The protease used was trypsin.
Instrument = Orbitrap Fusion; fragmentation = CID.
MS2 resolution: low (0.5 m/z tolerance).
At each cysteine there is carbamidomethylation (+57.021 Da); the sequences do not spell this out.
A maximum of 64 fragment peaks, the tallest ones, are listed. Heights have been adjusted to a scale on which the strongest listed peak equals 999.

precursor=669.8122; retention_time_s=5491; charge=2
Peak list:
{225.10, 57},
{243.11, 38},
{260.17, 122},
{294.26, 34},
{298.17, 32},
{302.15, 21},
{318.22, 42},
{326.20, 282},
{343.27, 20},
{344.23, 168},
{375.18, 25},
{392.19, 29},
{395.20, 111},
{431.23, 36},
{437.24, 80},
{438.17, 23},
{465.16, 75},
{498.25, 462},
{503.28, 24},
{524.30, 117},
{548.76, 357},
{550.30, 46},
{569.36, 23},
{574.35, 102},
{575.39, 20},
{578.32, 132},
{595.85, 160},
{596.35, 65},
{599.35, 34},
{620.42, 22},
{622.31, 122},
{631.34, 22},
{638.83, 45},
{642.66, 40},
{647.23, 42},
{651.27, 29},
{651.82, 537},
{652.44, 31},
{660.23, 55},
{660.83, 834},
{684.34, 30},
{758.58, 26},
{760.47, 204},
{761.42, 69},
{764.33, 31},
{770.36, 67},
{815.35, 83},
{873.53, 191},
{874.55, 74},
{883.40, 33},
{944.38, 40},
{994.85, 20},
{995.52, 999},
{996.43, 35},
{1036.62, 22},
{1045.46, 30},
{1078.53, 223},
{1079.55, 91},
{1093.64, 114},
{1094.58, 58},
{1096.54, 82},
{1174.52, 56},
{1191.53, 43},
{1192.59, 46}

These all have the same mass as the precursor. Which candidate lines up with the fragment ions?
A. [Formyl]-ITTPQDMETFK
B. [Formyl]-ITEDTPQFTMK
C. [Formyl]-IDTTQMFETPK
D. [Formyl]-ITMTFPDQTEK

The peptide is [Formyl]-ITTPQDMETFK (A). Matched ions (b and y): 17 for A, 5 for B, 3 for C and 7 for D.

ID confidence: good
Assigned peaks: 225.10 (b2-H2O), 243.11 (b2), 294.26 (y2), 326.20 (b3-H2O), 344.23 (b3), 395.20 (y3), 498.25 (y8++), 524.30 (y4), 548.76 (y9++), 569.36 (b5), 599.35 (y10++), 660.83 (precursor-H2O++), 684.34 (b6), 770.36 (y6), 815.35 (b7), 944.38 (b8), 995.52 (y8), 996.43 (y8 M+1), 1045.46 (b9), 1078.53 (y9-H2O), 1096.54 (y9), 1174.52 (b10-H2O), 1192.59 (b10)